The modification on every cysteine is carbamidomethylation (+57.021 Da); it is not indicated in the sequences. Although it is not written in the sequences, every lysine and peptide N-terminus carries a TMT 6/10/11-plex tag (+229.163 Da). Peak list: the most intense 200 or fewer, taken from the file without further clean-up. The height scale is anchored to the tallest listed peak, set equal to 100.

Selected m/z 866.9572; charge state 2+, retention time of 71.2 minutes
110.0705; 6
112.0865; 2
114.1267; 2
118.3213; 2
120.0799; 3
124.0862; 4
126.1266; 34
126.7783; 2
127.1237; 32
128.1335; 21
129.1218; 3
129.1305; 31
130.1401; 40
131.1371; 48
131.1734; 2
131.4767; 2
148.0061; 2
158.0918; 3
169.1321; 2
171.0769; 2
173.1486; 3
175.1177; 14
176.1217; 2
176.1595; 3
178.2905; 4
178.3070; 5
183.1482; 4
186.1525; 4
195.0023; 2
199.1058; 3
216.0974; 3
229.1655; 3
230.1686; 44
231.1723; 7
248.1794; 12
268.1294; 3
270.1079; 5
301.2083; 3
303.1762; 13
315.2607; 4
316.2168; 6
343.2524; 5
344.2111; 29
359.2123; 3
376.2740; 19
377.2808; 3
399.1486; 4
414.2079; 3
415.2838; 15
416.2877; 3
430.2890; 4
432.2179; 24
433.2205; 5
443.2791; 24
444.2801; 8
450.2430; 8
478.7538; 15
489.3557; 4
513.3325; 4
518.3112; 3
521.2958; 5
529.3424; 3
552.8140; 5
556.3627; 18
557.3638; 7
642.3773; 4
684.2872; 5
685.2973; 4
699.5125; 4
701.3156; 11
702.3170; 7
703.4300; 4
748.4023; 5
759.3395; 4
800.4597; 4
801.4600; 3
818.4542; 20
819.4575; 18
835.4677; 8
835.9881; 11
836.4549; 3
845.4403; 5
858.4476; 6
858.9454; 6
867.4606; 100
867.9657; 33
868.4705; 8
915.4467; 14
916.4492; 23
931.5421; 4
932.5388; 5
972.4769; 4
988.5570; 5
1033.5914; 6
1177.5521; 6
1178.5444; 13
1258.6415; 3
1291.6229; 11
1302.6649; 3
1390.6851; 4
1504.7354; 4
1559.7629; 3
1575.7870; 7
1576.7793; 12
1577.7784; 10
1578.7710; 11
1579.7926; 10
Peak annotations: y1 (175.1177), y3 (303.1762), y4 (432.2179), y7 (701.3156), y9 (915.4467), y11 (1177.5521), b1 (344.2111), b2 (443.2791), b3 (556.3627), b4 (703.4300), b5 (818.4542), b6 (931.5421), y1-NH3 (158.0918), y4-H2O (414.2079), y7-NH3 (684.2872), a1 (316.2168), a2 (415.2838), internal PGD (270.1079), internal PGDE (399.1486), R-NH3 immonium (112.0865), F immonium (120.0799), cleaved tag (230.1686), reporter (126.1266), reporter (127.1237), reporter (128.1335), reporter (129.1305), reporter (130.1401), reporter (131.1371), y1 M+1 (176.1217), cleaved tag M+1 (231.1723), a2 M+1 (416.2877), y4 M+1 (433.2205), b2 M+1 (444.2801), b3 M+1 (557.3638), y7 M+1 (702.3170), b5 M+1 (819.4575), b6 M+1 (932.5388)
Putative IDs:
- NVIFDITPGDEAGR 0.99
PTMs: only the fixed ones | Chemical formula: C73[13C]4H122N19[15N]O25 | Calculated monoisotopic mass: 1731.8995 Da | Explained intensity: 52% | From protein: IQ motif containing GTPase activating protein 3 (Iqgap3, F8VQ29) | Protein positions: 1562-1575 | Residues whose order the peaks leave open: P8-D10, A12-G13

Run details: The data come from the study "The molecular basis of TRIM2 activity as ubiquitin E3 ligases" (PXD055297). The study's record names Homo sapiens and Mus musculus. Experimental condition: method: TMT isobaric labelling, high pH reversed-phase fractionation, nanoLC-MS/MS DDA; fraction: fraction 11. Peptides were produced with trypsin as the protease. Fragmentation | HCD.